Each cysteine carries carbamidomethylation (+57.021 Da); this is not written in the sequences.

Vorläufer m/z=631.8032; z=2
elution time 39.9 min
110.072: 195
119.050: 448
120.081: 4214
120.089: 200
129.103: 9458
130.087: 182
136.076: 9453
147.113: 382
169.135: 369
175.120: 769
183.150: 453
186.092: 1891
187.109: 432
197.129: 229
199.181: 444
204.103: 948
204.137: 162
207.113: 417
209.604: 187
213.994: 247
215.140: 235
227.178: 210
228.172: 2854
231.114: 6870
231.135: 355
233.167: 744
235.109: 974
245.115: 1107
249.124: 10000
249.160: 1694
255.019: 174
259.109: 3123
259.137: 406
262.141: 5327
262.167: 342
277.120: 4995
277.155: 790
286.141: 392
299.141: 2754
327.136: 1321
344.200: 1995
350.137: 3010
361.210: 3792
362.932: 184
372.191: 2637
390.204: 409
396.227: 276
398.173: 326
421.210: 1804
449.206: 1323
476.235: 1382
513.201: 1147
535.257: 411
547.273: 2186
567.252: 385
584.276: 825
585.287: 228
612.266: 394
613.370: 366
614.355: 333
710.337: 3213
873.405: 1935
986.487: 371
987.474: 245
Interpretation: EFIYYADVKD
Est. probability: 0.99
Mods: none
Theoretical neutral mass: 1261.5867 Da
Matched intensity: 68%
Bond coverage: 7 of 9
Protein: Ras-related protein Rab-9B (RAB9B, Q9NP90)
Taxon: Homo sapiens
Stretches of unproven order: E1-F2, K9-D10
Interpreted peaks: 120.081 imm. F; 136.076 imm. Y; 207.113 int. YA-CO; 228.172 int. VK; 235.109 int. YA; 245.115 y2-NH3; 249.124 a2; 249.160 int. IY-CO; 259.109 b2-H2O; 262.141 y2; 277.120 b2; 277.155 int. IY; 286.141 int. ADV; 299.141 int. YY-CO; 327.136 int. YY; 350.137 int. YAD; 361.210 y3; 372.191 b3-H2O; 390.204 b3; 398.173 int. YYA; 449.206 int. YADV; 476.235 y4; 513.201 int. YYAD; 535.257 b4-H2O; 547.273 y5; 710.337 y6; 873.405 y7; 986.487 y8

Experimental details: Taxonomy: Homo sapiens. Note that fragmentation was by HCD.